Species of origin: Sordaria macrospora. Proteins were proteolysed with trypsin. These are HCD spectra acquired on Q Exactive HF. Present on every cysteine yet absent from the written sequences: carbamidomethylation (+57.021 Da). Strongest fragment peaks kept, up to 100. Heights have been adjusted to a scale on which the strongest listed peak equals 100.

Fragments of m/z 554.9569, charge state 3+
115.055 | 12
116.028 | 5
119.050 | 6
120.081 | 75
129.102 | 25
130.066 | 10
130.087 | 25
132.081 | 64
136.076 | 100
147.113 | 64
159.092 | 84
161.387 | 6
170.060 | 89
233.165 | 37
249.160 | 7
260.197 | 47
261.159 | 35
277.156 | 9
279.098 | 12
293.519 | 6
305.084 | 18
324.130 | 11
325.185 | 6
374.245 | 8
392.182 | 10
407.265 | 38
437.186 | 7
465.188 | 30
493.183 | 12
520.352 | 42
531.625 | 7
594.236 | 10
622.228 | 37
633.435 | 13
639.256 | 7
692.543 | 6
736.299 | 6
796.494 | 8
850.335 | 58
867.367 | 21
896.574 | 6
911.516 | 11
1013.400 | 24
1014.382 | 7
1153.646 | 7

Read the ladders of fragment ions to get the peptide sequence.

The 3+ precursor at m/z 554.9569 corresponds to a neutral mass of 1661.849 Da.

In the y series, reading runs from the C-terminus and begins at water plus a proton (19.018):
y1 147.113: +128.095 = K
y2 260.197: +113.084 = L/I
y3 407.265: +147.068 = F
y4 520.352: +113.087 = L/I
y5 633.435: +113.083 = L/I
y6 796.494: +163.059 = Y
y7 911.516: +115.022 = D
y9 1153.646: +242.130 = a gap that fits E + L/I, or K + N (order open)
Remainder from the last y ion to MH+: 509.21 = a stretch that the mass alone does not identify

b series from the N-terminal end, starting value H+ (1.007):
b ion 639.256: +638.249 = a stretch that the mass alone does not identify
b ion 867.367: +228.111 = a gap that fits D + L/I, or E + V, or M + P (order open)

Across the two ladders, b 639.256 to the complement of y 1153.646: 129.04 = E
Across the two ladders, b 639.256 to the complement of y 911.516: 113.09 = L/I

Sequence with mass gaps: [gap 509.21]ELDYLLFLK. I and L are not distinguished.

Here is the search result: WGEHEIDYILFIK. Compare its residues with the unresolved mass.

509.21 Da is WGEH, whose residues add up to 509.202.
Whole peptide: calculated 1661.845 Da, measured 1661.849.

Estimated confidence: high
Fragment annotation:
147.113: y1+
260.197: y2+
407.265: y3+
520.352: y4+
633.435: y5+
796.494: y6+
911.516: y7+
1153.646: y9+
639.256: b5+
867.367: b7+
129.102: y1-H2O+
130.087: y1-NH3+
233.165: int LF-CO
249.160: int YI-CO
261.159: int LF
277.156: int YI
279.098: int DY
324.130: int GEH
374.245: int ILF
392.182: int IDY
120.081: imm F
136.076: imm Y
159.092: imm W